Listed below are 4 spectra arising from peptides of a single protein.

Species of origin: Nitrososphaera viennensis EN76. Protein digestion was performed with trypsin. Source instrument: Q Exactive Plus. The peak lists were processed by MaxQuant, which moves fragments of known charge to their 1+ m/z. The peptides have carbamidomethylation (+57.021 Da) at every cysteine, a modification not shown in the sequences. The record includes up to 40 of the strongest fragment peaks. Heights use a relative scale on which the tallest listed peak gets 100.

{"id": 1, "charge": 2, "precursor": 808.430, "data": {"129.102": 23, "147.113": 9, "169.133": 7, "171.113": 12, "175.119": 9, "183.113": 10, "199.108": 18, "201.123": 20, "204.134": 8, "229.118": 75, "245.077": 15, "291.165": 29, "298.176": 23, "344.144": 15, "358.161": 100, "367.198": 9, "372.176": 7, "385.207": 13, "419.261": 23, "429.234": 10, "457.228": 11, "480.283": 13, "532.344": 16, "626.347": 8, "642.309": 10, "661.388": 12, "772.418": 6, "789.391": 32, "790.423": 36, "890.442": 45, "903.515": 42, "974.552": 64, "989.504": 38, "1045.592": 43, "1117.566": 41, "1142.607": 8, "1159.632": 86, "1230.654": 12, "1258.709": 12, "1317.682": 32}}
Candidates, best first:
  LDEVNAALEELKSGK (confident, 99%)
Fragment matches:
- 129.10: y1-H2O
- 147.11: y1
- 201.12: a2
- 204.13: y2
- 229.12: b2
- 245.08: int. DE
- 291.17: y3
- 344.14: int. DEV
- 358.16: b3
- 372.18: int. LEE
- 385.21: int. AALE
- 419.26: y4
- 429.23: a4
- 457.23: b4
- 532.34: y5
- 642.31: b6
- 661.39: y6
- 772.42: y7-H2O
- 790.42: y7
- 903.52: y8
- 974.55: y9
- 1045.59: y10
- 1142.61: y11-NH3
- 1159.63: y11
- 1258.71: y12

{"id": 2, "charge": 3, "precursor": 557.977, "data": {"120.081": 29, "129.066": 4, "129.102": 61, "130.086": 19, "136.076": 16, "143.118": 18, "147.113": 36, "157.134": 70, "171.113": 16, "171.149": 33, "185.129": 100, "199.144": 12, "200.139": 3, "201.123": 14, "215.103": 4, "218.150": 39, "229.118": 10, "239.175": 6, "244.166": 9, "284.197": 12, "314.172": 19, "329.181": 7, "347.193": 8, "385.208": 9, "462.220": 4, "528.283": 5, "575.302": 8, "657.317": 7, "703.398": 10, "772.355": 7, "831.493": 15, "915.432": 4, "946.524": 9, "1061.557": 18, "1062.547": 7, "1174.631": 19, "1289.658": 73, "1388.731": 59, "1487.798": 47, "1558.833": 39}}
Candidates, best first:
  IAVVDIDDKKLDEAK (confident, 99%)
Fragment matches:
- 129.10: y1-H2O
- 130.09: y1-NH3
- 143.12: int. AV-CO
- 147.11: y1
- 157.13: a2
- 171.11: int. AV
- 171.15: int. VV-CO
- 185.13: b2
- 199.14: int. VV
- 200.14: y2-H2O
- 201.12: y2-NH3
- 215.10: int. VD
- 218.15: y2
- 229.12: int. DI
- 284.20: b3
- 314.17: int. VVD
- 329.18: y3-H2O
- 347.19: y3
- 385.21: int. AVVD
- 462.22: y4
- 575.30: y5
- 703.40: y6
- 831.49: y7
- 946.52: y8
- 1061.56: y9
- 1174.63: y10
- 1289.66: y11
- 1388.73: y12
- 1487.80: y13
- 1558.83: y14

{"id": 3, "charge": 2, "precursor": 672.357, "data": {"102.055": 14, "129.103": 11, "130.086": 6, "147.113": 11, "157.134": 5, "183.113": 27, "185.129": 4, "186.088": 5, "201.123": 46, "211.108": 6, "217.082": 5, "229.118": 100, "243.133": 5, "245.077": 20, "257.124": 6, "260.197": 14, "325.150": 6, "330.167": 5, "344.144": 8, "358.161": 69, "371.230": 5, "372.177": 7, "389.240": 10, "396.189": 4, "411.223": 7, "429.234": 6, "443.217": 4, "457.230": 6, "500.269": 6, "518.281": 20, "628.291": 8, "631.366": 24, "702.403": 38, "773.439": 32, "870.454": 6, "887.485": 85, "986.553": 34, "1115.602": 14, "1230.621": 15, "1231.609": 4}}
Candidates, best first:
  LDEVNAALEELK (confident, 99%)
Fragment matches:
- 102.06: imm. E
- 129.10: y1-H2O
- 130.09: y1-NH3
- 147.11: y1
- 157.13: int. AL-CO
- 185.13: int. AL
- 186.09: int. NA
- 201.12: a2
- 211.11: b2-H2O
- 217.08: int. DE-CO
- 229.12: b2
- 243.13: int. LE
- 245.08: int. DE
- 257.12: int. NAA
- 260.20: y2
- 330.17: a3
- 344.14: int. DEV
- 358.16: b3
- 371.23: y3-H2O
- 372.18: int. LEE
- 389.24: y3
- 429.23: a4
- 443.22: int. ALEE
- 457.23: b4
- 500.27: y4-H2O
- 518.28: y4
- 631.37: y5
- 702.40: y6
- 773.44: y7
- 870.45: y8-NH3
- 887.49: y8
- 986.55: y9
- 1115.60: y10
- 1230.62: y11

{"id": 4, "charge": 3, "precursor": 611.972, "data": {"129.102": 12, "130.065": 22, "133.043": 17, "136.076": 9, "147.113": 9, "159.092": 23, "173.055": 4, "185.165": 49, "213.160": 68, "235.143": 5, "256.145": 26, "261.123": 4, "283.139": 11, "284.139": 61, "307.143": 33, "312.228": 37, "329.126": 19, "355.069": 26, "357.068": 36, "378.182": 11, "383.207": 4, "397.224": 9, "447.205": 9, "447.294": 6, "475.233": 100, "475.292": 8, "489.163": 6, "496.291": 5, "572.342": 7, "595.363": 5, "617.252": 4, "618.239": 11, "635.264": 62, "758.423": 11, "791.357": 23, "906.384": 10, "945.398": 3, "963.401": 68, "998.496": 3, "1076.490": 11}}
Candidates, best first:
  VLVYPWIGDGVCPACK (confident, 99%)
Fragment matches:
- 129.10: y1-H2O
- 133.04: imm. C(cam)
- 136.08: imm. Y
- 147.11: y1
- 159.09: imm. W
- 173.06: int. GD
- 185.17: a2
- 213.16: b2
- 256.15: int. PW-CO
- 261.12: int. YP
- 284.14: int. PW
- 307.14: y2
- 312.23: b3
- 329.13: int. CPA
- 378.18: y3
- 397.22: int. PWI
- 447.21: int. YPW
- 447.29: a4
- 475.23: y4
- 475.29: b4
- 572.34: b5
- 618.24: y5-NH3
- 635.26: y5
- 758.42: b6
- 791.36: y7
- 906.38: y8
- 945.40: y9-H2O
- 963.40: y9
- 1076.49: y10

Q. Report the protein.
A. NAD-dependent alcohol dehydrogenase (adh2, A0A060HK42).

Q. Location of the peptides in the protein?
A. VLVYPWIGDGVCPACK (97-112), IAVVDIDDKKLDEAK (205-219), LDEVNAALEELK (330-341), LDEVNAALEELKSGK (330-344).

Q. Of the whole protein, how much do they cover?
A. Together they cover 46 out of 353 residues (13%).